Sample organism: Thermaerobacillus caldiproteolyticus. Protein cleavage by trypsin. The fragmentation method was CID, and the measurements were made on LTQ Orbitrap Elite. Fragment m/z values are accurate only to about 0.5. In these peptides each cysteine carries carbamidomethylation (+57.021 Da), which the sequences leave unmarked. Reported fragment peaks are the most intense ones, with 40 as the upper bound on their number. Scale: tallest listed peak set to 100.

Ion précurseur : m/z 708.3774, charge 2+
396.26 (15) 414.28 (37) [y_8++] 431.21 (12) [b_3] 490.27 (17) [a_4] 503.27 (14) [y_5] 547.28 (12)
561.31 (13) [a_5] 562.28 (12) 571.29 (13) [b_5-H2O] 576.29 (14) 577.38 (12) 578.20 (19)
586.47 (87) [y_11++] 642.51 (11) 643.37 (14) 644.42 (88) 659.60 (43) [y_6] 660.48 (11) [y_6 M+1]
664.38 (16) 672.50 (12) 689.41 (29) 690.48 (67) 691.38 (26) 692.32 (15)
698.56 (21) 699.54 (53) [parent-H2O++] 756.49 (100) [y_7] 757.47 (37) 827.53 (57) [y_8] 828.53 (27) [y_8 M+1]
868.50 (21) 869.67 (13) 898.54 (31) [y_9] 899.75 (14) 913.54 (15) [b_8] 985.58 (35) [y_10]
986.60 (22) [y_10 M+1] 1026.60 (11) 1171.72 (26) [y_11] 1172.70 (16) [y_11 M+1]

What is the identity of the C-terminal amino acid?
Lysine, K.

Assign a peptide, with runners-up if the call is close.
MIWSAAPRPGTTK, 99%